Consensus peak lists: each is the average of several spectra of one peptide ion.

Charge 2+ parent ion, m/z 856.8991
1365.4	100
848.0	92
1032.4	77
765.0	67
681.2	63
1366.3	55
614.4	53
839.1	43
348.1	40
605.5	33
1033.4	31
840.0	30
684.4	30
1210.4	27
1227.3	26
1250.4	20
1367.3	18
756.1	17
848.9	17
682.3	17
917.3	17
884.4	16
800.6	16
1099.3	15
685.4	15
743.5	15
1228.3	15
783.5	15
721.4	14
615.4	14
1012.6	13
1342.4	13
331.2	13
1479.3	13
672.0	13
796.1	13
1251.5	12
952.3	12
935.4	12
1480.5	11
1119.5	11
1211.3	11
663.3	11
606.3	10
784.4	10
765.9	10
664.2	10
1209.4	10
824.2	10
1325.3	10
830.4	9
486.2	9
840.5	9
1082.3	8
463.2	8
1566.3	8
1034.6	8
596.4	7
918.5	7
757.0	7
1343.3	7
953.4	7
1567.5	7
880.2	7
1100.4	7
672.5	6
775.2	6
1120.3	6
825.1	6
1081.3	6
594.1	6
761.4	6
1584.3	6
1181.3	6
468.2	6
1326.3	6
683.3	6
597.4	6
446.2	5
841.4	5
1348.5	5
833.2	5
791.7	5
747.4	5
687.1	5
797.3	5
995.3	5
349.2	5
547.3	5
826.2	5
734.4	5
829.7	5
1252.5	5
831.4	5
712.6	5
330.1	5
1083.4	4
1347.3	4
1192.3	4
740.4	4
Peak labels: 330.1 = y3-H2O+, 348.1 = y3+, 463.2 = y4+, 486.2 = b5+, 594.1 = y5+, 614.4 = y10++ or b6+, 681.2 = y6+, 682.3 = y6+ M+1, 721.4 = y12++, 761.4 = b7+, 765.0 = y13++, 796.1 = y7+, 848.0 = precursor-H2O++, 917.3 = b8+, 952.3 = y8+, 953.4 = y8+ M+1, 1032.4 = b9+, 1033.4 = b9+ M+1, 1081.3 = y9-H2O+, 1082.3 = y9-NH3+, 1083.4 = y9-NH3+ M+1, 1099.3 = y9+, 1100.4 = y9+ M+1, 1119.5 = b10+, 1120.3 = b10+ M+1, 1209.4 = y10-H2O+, 1210.4 = y10-NH3+, 1211.3 = y10-NH3+ M+1, 1227.3 = y10+, 1228.3 = y10+ M+1, 1250.4 = b11+, 1251.5 = b11+ M+1, 1325.3 = y11-NH3+, 1326.3 = y11-NH3+ M+1, 1342.4 = y11+, 1343.3 = y11+ M+1, 1347.3 = b12-H2O+, 1348.5 = b12-NH3+, 1365.4 = b12+, 1366.3 = b12+ M+1, 1479.3 = b13+, 1480.5 = b13+ M+1
Peptide call: LASVDQFRDSMDNSK [near certain]
PTMs: none; Elemental formula: C70H113N21O27S; Calculated mass: 1711.7835 Da; Share of listed intensity explained: 61%; Bonds covered: 12 of 14; Protein's organism: Escherichia coli; Order taken from the database: L1-A2, S14-K15

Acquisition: The sample was obtained from Escherichia coli. Fragment ions were generated by CID. Fragment masses are of low resolution, good to about 0.5 m/z.